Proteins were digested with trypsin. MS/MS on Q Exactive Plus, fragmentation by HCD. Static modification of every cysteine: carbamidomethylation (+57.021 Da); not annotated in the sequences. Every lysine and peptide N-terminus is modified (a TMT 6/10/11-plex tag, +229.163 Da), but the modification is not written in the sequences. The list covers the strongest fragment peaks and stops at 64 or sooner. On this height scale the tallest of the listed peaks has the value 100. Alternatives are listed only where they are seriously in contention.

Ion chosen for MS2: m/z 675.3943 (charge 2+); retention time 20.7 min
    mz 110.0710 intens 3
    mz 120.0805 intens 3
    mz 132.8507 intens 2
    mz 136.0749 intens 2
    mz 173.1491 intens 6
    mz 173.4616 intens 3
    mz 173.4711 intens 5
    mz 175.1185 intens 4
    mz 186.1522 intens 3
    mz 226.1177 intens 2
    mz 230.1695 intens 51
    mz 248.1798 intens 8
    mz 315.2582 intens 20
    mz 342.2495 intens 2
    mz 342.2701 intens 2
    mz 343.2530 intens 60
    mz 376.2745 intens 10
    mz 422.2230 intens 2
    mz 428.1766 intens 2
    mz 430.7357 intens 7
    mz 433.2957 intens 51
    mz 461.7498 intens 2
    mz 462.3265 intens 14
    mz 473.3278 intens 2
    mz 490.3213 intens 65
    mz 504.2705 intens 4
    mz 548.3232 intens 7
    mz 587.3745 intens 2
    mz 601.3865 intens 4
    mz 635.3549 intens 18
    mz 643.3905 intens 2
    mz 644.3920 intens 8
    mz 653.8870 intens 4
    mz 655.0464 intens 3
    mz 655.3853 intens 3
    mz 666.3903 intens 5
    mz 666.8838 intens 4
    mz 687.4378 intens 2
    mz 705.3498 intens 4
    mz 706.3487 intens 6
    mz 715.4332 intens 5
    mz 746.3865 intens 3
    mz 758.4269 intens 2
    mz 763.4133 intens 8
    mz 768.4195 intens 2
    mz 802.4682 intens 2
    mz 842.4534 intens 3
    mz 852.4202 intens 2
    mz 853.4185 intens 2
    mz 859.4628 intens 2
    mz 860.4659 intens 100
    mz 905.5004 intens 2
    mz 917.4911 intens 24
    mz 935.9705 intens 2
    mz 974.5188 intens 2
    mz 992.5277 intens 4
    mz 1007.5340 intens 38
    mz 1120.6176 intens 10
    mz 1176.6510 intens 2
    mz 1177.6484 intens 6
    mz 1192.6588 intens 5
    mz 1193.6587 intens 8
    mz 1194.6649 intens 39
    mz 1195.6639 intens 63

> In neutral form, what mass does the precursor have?
1348.774 Da, where the mass equals 2 times (m/z − 1.00728).

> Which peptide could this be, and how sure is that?
LFPQSDGK, very strong

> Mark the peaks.
120.0805 is imm. F; 226.1177 is int PQ; 230.1695 is whole tag; 315.2582 is a1; 343.2530 is b1; 376.2745 is y1; 422.2230 is y6-NH3^2; 428.1766 is int PQSD; 430.7357 is y6^2; 433.2957 is y2; 462.3265 is a2; 490.3213 is b2; 504.2705 is y7^2; 548.3232 is y3; 587.3745 is b3; 635.3549 is y4; 666.3903 is precursor-H2O^2; 666.8838 is precursor-NH3^2; 687.4378 is a4; 715.4332 is b4; 746.3865 is y5-NH3; 763.4133 is y5; 802.4682 is b5; 842.4534 is y6-H2O; 860.4659 is y6; 917.4911 is b6; 974.5188 is b7; 1007.5340 is y7